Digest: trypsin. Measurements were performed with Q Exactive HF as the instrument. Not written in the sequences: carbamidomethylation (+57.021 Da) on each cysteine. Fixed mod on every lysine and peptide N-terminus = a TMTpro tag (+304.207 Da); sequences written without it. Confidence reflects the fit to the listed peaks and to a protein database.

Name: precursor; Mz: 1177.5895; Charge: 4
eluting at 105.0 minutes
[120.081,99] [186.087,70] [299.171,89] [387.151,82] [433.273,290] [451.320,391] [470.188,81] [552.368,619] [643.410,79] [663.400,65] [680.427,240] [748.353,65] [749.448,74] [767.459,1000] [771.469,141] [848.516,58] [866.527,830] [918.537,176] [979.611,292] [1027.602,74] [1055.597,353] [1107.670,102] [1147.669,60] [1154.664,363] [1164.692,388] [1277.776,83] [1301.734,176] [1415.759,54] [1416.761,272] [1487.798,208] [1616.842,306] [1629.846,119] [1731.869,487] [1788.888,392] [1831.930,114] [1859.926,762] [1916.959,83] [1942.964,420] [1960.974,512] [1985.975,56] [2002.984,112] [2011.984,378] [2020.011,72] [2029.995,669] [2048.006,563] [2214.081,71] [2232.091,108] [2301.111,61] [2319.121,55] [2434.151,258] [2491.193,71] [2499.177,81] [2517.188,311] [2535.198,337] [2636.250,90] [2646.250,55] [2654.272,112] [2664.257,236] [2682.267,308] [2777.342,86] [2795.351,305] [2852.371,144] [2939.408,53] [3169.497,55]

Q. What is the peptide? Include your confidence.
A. QPLQFHVFDAEDGATSPSSDTFLGSTECTLGQIVSQTK - 99%

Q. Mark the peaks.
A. imm F 120.081, GQ internal 186.087, LGQ internal 299.171, PSSD internal 387.151, b1 433.273, y1 451.320, y2 552.368, b3 643.410, y3-NH3 663.400, y3 680.427, y4-H2O 749.448, y4 767.459, b4 771.469, y5-H2O 848.516, y5 866.527, b5 918.537, y6 979.611, a6 1027.602, b6 1055.597, y7 1107.670, y8-NH3 1147.669, b7 1154.664, y8 1164.692, y9 1277.776, b8 1301.734, b9 1416.761, b10 1487.798, b11 1616.842, b12 1731.869, b13 1788.888, a14 1831.930, b14 1859.926, b15-H2O 1942.964, b15 1960.974, a16 2020.011, b16-H2O 2029.995, b16 2048.006, b18-H2O 2214.081, b18 2232.091, b19-H2O 2301.111, b19 2319.121, b20 2434.151, b21-H2O 2517.188, b21 2535.198, a22 2654.272, b22-H2O 2664.257, b22 2682.267, b23-H2O 2777.342, b23 2795.351, b24 2852.371, b25 2939.408, b27 3169.497

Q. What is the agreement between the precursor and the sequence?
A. The mass error is -0.4 ppm, as the calculated m/z is 1177.5900.